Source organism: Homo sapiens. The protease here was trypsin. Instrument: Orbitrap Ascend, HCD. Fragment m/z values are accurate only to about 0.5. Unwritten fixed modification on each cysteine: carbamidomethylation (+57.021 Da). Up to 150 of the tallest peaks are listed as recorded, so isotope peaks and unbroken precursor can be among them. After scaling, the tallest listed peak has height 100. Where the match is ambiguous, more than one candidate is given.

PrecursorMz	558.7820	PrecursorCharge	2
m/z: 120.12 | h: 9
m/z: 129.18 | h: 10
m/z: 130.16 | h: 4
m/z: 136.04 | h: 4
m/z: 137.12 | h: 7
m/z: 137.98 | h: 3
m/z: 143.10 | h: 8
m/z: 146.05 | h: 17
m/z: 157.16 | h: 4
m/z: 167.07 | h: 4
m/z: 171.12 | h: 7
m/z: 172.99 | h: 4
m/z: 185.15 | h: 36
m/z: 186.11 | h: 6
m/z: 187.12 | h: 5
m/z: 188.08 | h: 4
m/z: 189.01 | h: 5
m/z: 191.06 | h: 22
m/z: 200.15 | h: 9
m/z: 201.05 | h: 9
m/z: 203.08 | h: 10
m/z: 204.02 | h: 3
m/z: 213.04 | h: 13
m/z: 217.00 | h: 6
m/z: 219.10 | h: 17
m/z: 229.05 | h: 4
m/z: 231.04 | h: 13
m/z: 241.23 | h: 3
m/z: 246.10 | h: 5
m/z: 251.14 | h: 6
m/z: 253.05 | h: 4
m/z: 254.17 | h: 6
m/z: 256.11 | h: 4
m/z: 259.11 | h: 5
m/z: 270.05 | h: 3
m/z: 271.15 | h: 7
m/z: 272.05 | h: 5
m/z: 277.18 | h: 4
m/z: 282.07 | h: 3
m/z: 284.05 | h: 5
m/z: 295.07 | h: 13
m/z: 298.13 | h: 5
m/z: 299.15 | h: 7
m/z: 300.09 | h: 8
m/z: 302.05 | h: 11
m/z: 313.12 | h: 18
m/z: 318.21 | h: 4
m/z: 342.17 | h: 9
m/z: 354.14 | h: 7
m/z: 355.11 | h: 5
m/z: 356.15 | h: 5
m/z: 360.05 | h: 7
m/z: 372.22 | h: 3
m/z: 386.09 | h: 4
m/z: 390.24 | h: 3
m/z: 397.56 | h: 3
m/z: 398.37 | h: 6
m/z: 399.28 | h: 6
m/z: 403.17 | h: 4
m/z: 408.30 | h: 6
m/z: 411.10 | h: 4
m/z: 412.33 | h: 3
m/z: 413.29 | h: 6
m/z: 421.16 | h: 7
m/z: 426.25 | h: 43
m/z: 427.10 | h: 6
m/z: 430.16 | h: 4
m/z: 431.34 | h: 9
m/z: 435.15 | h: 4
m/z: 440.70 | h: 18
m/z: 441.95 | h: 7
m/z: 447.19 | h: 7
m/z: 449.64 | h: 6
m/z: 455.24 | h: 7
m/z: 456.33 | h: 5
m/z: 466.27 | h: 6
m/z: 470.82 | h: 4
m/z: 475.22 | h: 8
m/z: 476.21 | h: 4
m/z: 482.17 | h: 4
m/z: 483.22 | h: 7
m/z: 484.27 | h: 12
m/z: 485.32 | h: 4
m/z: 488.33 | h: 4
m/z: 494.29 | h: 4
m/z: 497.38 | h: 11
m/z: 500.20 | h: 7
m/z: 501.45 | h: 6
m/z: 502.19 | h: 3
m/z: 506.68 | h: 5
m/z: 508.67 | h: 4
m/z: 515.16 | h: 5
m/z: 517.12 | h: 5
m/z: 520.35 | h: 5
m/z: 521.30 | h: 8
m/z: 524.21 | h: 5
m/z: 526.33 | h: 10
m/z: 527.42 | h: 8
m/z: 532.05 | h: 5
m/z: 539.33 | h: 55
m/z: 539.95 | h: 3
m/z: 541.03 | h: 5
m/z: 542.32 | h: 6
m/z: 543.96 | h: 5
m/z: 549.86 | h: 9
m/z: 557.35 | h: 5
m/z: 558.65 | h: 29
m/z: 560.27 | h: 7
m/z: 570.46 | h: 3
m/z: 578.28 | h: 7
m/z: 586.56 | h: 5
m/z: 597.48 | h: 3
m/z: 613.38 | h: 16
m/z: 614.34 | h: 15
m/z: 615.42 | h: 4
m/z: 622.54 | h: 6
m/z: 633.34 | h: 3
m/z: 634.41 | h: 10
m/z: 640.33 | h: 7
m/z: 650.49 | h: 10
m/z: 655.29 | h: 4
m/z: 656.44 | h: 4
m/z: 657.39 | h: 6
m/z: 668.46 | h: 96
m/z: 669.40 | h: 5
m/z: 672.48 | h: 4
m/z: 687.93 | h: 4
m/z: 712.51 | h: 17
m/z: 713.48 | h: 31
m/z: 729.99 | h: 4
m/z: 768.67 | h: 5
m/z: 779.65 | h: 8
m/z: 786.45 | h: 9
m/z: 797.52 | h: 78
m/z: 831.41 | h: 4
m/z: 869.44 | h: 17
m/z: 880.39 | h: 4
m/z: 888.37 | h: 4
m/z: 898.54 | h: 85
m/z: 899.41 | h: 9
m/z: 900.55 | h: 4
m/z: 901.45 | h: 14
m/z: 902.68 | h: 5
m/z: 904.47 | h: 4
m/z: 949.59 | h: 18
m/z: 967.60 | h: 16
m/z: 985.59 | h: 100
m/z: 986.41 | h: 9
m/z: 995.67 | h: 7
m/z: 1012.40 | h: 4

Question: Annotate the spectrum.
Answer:
* 185.15 = y1
* 191.06 = a2
* 219.10 = b2
* 302.05 = b3-H2O
* 313.12 = y2
* 408.30 = y3-H2O
* 426.25 = y3
* 427.10 = y3 M+1
* 539.33 = y4
* 549.86 = parent-H2O^2+
* 578.28 = b5
* 668.46 = y5
* 669.40 = y5 M+1
* 786.45 = b7-H2O
* 797.52 = y6
* 898.54 = y7
* 899.41 = y7 M+1
* 985.59 = y8
* 986.41 = y8 M+1

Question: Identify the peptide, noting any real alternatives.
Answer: MSTEEIIQR[Label:13C(6)15N(4)]
Probability: 99%
Close rivals: nothing close

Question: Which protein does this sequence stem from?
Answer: 26S proteasome regulatory subunit 6A (PSMC3, P17980), residues 36 to 44.